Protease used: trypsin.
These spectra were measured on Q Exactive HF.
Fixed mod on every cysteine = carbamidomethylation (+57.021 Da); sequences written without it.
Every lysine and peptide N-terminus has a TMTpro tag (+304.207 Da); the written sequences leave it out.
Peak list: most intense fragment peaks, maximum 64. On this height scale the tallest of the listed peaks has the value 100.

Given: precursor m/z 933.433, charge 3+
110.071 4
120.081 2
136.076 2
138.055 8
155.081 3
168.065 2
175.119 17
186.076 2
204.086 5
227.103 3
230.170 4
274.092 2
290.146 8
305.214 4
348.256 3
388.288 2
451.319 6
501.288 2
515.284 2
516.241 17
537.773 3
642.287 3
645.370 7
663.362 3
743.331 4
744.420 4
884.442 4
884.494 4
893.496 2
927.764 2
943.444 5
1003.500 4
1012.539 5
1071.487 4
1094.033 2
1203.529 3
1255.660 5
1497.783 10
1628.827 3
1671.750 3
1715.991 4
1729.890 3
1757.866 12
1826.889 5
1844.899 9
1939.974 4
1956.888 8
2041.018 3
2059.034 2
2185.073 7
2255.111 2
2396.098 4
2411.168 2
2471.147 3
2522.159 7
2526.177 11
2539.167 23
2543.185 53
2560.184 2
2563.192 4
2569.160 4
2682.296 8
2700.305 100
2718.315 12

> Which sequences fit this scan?
#1 PNLDREPELEMESLTGS[Phospho]PEDR (very likely)

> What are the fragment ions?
{"y4": 516.241, "y1": 175.119, "b12": 1757.866, "b20-H3PO4": 2526.177, "b10": 1497.783, "b13": 1844.899, "y17-H3PO4": 1956.888, "y2": 290.146, "b17-H3PO4": 2185.073, "b13-H2O": 1826.889, "b6-NH3": 1012.539, "b8": 1255.660, "y9-H3PO4": 943.444, "b4": 744.420, "intact tag": 305.214, "y7-H3PO4": 743.331, "b14-H2O": 1939.974, "b11": 1628.827, "b15-H2O": 2041.018, "y15-H3PO4": 1671.750, "y11-H3PO4": 1203.529, "y6-H3PO4": 642.287, "b6^2": 515.284, "b15": 2059.034, "b19-H3PO4": 2411.168, "p-NH3^3": 927.764}

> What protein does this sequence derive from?
Protein bassoon (Bsn, O88778), residues 949 to 969.

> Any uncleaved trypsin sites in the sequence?
Missed cleavage count: 1; located after R5.

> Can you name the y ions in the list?
y1, y2 and y4.

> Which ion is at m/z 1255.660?
Peak m/z 1255.660 -> b8: the first 8 residues (PNLDREPE), charge 1+.